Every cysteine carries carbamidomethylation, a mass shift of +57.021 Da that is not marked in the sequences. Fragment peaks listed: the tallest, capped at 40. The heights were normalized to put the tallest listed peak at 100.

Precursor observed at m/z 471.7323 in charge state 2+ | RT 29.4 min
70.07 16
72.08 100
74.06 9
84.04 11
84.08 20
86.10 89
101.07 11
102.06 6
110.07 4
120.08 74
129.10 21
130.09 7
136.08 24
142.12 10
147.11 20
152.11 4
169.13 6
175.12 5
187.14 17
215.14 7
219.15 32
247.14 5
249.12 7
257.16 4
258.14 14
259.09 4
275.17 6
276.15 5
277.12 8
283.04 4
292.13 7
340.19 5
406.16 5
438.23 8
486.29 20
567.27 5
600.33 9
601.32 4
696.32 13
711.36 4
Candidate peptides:
1. VFEEYQK	0.99
Mods: none
Calculated mass: 941.4494 Da
Cleavages seen: 5 of 6
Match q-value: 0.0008
Protein: Annexin (ANXA4, A0A671WMU2)
Location: 226-232
Protein's organism: Sparus aurata
Neutral mass: 941.450 Da
Order not shown by the fragments: V1-F2
Annotated peaks: 72.08: V immonium, 84.04: E-18 immonium, 84.08: K-17 immonium, 101.07: Q immonium, 102.06: E immonium, 120.08: F immonium, 129.10: y1-18, 130.09: y1-17, 136.08: Y immonium, 147.11: y1, 219.15: a2, 247.14: b2, 249.12: FE-28 internal, 257.16: y2-18, 258.14: y2-17, 259.09: EE internal, 275.17: y2, 277.12: FE internal, 292.13: YQ internal, 406.16: FEE internal, 438.23: y3, 567.27: y4, 696.32: y5

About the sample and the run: The biological source of the sample is Sparus aurata. Conditions of this sample: material: liver; trial: overcrowding; time: 54 days. The proteins were cleaved with trypsin. The instrument was Q Exactive.